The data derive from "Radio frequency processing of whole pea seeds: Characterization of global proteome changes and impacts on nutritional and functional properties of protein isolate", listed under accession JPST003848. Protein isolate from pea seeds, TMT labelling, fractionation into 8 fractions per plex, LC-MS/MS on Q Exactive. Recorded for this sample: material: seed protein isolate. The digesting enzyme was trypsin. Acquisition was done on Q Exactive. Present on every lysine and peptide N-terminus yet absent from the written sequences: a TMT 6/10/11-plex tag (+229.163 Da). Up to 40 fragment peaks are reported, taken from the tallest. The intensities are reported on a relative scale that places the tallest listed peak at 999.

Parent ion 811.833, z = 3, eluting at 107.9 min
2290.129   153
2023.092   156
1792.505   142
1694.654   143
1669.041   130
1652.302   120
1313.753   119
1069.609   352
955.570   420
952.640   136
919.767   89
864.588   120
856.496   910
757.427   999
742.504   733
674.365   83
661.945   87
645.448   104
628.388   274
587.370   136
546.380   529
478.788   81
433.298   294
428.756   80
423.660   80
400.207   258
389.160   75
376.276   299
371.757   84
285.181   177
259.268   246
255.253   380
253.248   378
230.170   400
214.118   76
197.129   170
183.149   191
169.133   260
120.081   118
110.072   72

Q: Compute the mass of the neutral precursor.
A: 2432.477 Da, which is the difference m/z − 1.00728 multiplied by 3.

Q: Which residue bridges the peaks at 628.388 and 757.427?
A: The residue matching the gap of 129.039 is glutamate (E), residue mass 129.043.

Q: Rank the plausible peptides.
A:
1) GLLDEVVNLVEAPIPVLGK: 99%

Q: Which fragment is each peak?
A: 757.427 is b5, 856.496 is b6, 742.504 is y5, 546.380 is y3, 955.570 is b7, 230.170 is cleaved tag, 1069.609 is b8, 376.276 is y1, 433.298 is y2, 628.388 is b4, 169.133 is int(PV-CO), 197.129 is int(PV), 952.640 is y7, 645.448 is y4, 371.757 is y5^2, 214.118 is int(VN)

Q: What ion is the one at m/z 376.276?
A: The ion observed at m/z 376.276 is y1. It represents the last residue (K), charge 1+.

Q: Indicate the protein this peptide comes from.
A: glycine--tRNA ligase (KIW84_046336, A0A9D5AVE3, Pisum sativum), residues 632 to 650.